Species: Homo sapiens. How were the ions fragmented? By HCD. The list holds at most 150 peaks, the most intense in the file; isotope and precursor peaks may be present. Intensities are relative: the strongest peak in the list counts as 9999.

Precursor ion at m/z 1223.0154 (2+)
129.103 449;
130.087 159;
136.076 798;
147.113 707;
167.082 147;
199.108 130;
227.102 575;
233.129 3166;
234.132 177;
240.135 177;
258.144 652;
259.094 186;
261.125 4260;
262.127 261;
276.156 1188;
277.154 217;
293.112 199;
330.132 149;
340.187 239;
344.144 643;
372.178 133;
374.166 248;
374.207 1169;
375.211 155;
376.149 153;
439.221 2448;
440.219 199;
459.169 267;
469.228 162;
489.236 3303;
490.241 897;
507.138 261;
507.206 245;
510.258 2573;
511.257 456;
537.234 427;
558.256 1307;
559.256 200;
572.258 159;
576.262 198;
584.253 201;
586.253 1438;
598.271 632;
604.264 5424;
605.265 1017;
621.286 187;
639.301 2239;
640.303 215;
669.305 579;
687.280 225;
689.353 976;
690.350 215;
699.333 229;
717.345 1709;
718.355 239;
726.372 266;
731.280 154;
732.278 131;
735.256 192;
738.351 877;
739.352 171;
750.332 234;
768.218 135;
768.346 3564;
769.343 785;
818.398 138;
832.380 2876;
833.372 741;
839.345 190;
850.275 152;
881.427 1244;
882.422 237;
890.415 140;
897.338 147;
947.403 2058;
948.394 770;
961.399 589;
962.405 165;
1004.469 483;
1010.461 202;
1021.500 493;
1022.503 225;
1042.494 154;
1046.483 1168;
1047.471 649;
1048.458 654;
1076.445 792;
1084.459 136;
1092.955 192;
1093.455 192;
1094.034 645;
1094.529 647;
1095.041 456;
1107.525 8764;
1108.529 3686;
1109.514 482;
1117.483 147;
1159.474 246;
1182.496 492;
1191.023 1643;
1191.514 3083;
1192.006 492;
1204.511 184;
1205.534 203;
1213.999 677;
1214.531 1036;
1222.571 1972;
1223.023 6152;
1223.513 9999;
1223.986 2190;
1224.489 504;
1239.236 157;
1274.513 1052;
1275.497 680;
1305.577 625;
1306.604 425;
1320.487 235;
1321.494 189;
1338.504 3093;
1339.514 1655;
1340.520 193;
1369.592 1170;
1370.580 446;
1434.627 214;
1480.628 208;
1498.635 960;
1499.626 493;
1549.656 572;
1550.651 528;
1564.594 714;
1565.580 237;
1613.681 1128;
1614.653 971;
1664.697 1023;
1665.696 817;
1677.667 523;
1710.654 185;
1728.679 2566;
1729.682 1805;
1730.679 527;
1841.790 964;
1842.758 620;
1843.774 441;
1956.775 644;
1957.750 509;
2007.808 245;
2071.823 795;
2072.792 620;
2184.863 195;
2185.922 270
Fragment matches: 129.10 = y(1)-H2O | 130.09 = y(1)-NH3 | 136.08 = imm. Y | 147.11 = y(1) | 199.11 = internal-PE-CO | 227.10 = internal-PE | 233.13 = a(2) | 234.13 = a(2) iso1 | 258.14 = y(2)-H2O | 259.09 = internal-EE | 261.13 = b(2) | 262.13 = b(2) iso1 | 276.16 = y(2) | 277.15 = internal-YL | 293.11 = internal-YE | 330.13 = internal-EEA | 340.19 = internal-PEI | 344.14 = internal-LDD | 372.18 = internal-EIE | 374.21 = b(3) | 375.21 = b(3) iso1 | 439.22 = y(3) | 469.23 = internal-PEIE | 489.24 = b(4) | 490.24 = b(4) iso1 | 507.14 = internal-DDEM[+15.9949] | 510.26 = y(4) | 511.26 = y(4) iso1 | 586.25 = b(5)-H2O | 598.27 = internal-PEIEE | 604.26 = b(5) | 605.27 = b(5) iso1 | 621.29 = y(5)-H2O | 639.30 = y(5) | 640.30 = y(5) iso1 | 689.35 = a(6) | 690.35 = a(6) iso1 | 699.33 = b(6)-H2O | 717.35 = b(6) | 750.33 = y(6)-H2O | 768.35 = y(6) | 769.34 = y(6) iso1 | 832.38 = b(7) | 881.43 = y(7) | 882.42 = y(7) iso1 | 947.40 = b(8) | 1010.46 = y(8) | 1076.45 = b(9) | 1084.46 = y(18)-NH3 2+ | 1092.96 = y(18) 2+ | 1093.46 = y(18) 2+ iso1 | 1107.53 = y(9) | 1108.53 = y(9) iso1 | 1191.02 = parent-CH4SO 2+ | 1205.53 = y(10)-NH3 | 1214.00 = parent-H2O 2+ | 1223.02 = parent 2+ | 1274.51 = b(11)-CH4SO | 1320.49 = b(11)-H2O | 1321.49 = b(11)-H2O iso1 | 1338.50 = b(11) | 1339.51 = b(11) iso1 | 1340.52 = b(11) iso2 | 1369.59 = y(11) | 1434.63 = y(12)-CH4SO | 1480.63 = y(12)-H2O | 1498.64 = y(12) | 1499.63 = y(12) iso1 | 1549.66 = y(13)-CH4SO | 1550.65 = y(13)-CH4SO iso1 | 1564.59 = b(13) | 1613.68 = y(13) | 1664.70 = y(14)-CH4SO | 1665.70 = y(14)-CH4SO iso1 | 1677.67 = b(14) | 1710.65 = y(14)-H2O | 1728.68 = y(14) | 1729.68 = y(14) iso1 | 1730.68 = y(14) iso2 | 1841.79 = y(15) | 1956.78 = y(16) | 2071.82 = y(17)
ID: PYLDDIDDEM[+15.9949]DPEIEEAYEK
ID confidence: very strong
PTMs: oxidation on M10 | Share of listed intensity explained: 69% | Bond coverage: 17 of 19 | Taxon: Homo sapiens | Measured neutral mass: 2444.016 Da